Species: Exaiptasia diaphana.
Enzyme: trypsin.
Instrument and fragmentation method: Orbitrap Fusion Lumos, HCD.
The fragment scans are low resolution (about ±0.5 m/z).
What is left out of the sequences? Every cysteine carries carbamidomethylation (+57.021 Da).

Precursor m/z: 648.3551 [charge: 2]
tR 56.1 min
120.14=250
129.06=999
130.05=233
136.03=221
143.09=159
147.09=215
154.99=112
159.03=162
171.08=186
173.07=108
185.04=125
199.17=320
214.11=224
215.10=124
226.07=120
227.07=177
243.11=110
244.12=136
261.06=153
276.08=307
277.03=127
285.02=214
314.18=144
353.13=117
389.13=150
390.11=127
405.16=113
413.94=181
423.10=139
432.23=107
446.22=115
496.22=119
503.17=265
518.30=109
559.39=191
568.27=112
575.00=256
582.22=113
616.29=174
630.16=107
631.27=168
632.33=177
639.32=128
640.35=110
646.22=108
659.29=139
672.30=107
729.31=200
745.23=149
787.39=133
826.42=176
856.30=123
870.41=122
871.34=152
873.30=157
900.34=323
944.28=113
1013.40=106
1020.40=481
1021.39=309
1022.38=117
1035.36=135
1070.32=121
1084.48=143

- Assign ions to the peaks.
  y1 147.09
y2 261.06
y4 503.17
y5 632.33
y6 745.23
y7 873.30
y8 1020.40
b2 276.08
b3 423.10
b8 1035.36
y1-H2O 129.06
y2-H2O 243.11
y2-NH3 244.12
b3-H2O 405.16
b5-H2O 646.22
precursor-H2O²⁺ 639.32
y8 iso1 1021.39

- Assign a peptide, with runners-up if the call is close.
  1) FKFQIEELNK | 0.99

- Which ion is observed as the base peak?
  m/z 129.06 represents y1-H2O, namely the last residue (K), charge 1+ after loss of water.

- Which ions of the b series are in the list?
  b2, b3 and b8.

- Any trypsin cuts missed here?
  It contains 1, located after K2.